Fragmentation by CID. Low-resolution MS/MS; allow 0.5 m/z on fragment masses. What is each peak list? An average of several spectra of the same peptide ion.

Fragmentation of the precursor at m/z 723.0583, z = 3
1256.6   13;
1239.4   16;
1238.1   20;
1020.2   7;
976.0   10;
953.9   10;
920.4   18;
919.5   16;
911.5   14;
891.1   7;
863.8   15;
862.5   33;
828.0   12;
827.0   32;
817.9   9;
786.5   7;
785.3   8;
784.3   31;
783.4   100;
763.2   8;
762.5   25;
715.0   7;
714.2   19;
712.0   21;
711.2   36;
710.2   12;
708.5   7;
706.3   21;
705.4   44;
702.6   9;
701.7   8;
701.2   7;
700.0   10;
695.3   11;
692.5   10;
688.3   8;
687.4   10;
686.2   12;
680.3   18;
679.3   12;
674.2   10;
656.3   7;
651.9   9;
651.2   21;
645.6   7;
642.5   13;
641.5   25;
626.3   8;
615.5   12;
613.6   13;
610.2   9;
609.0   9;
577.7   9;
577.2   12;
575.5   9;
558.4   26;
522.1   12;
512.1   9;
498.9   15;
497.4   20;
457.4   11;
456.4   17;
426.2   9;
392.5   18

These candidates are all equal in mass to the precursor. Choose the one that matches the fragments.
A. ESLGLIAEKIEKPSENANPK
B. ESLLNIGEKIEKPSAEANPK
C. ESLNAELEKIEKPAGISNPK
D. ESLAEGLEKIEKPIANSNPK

C - ESLNAELEKIEKPAGISNPK.

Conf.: 0.99
Fragment annotation: 426.2 = b(4)-H2O; 456.4 = y(9)++ or b(12)-H2O+++; 558.4 = y(5); 577.2 = y(11)++; 613.6 = y(17)+++; 615.5 = y(6); 626.3 = b(6)-H2O; 641.5 = y(12)++; 651.2 = y(18)+++; 680.3 = y(19)+++; 686.2 = y(7); 762.5 = y(14)++; 783.4 = y(8); 784.3 = y(8) isotope; 827.0 = y(15)++; 862.5 = y(16)++; 911.5 = y(9); 919.5 = y(17)++; 976.0 = y(18)++; 1256.6 = b(11)